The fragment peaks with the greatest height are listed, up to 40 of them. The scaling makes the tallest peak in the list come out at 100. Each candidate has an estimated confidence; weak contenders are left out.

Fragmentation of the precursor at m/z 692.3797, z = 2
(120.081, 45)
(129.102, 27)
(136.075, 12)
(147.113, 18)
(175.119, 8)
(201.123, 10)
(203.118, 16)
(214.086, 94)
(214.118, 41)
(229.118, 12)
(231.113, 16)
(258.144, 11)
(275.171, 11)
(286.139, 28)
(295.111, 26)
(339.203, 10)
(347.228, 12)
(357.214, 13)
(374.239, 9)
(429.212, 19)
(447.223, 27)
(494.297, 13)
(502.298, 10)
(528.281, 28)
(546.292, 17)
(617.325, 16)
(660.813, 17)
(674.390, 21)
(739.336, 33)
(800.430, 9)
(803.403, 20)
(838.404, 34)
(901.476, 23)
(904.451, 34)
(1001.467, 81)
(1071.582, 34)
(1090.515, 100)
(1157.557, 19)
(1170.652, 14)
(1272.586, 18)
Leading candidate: VNVGLTYTFGGKK
Match confidence: strong, 90%
Next best: none found
Theoretical neutral mass: 1382.7558 Da; Error: -7.9 ppm; Protein match: OmpA family protein (DWX27_06550, A0A3E4I2T6); Species: Bacteroides intestinalis; Residues the ladder does not order: V1-N2, G4-L5, Y7-K12
Assigned peaks:
- imm. F, 120.081
- y1-18, 129.102
- imm. Y, 136.075
- y1, 147.113
- b2, 214.118
- y7, 800.430
- y8, 901.476
- y10, 1071.582
- y11, 1170.652
Likely also present: FM[+15.9949]GETWDQVQK (2+), giving y2 275.171, b2 295.111, y3 374.239, y4 502.298, y5 617.325, y6 803.403, y7 904.451, y9 1090.515

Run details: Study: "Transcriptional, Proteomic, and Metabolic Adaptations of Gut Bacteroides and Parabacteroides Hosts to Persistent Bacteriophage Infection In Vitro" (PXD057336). The digest was prepared with trypsin. Fragment spectra were generated by HCD and measured on Orbitrap Exploris 480.